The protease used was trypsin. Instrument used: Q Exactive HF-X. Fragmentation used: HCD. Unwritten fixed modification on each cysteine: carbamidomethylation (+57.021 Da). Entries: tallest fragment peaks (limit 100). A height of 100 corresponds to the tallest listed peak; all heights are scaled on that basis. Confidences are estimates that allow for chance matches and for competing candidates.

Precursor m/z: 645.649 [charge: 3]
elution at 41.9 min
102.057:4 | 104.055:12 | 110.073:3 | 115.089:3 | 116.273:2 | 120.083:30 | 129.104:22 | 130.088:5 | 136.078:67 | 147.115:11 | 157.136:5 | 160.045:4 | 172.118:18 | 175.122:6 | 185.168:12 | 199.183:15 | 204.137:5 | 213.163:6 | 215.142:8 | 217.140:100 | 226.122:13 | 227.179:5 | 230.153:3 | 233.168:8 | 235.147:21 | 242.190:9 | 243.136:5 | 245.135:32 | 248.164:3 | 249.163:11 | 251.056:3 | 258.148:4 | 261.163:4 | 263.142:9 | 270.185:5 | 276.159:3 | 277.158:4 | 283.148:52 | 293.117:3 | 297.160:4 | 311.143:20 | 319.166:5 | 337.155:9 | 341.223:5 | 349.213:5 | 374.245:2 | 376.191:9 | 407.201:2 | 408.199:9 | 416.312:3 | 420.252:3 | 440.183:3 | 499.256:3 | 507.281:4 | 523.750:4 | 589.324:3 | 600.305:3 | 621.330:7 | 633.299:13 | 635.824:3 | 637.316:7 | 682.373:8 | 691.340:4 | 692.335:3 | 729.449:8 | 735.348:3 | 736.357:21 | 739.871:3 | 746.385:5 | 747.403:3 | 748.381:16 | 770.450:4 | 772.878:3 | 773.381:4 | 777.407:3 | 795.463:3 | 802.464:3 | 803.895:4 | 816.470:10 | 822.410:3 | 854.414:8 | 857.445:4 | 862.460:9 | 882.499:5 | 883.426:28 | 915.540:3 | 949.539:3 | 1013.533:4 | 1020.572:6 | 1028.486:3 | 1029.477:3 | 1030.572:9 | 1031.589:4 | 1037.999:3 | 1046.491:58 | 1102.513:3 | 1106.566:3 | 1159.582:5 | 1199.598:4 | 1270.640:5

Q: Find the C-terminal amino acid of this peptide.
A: Lysine (K)

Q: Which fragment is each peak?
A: 102.057 = imm E; 104.055 = imm M; 110.073 = imm H; 120.083 = imm F; 129.104 = y1-18; 130.088 = y1-17; 136.078 = imm Y; 147.115 = y1; 242.190 = y2-18; 258.148 = internal SIG; 283.148 = a2; 297.160 = internal PQA; 311.143 = b2; 374.245 = y3; 499.256 = y14^3; 600.305 = y11^2; 635.824 = y12^2; 682.373 = y6; 691.340 = y13-17^2; 739.871 = y14-17^2; 748.381 = y14^2; 795.463 = y7; 803.895 = y15-18^2; 882.499 = y8; 1013.533 = y9; 1199.598 = y11; 1270.640 = y12

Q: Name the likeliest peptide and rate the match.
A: {"FYEPQAGEMSIGNHNLK": "99%"}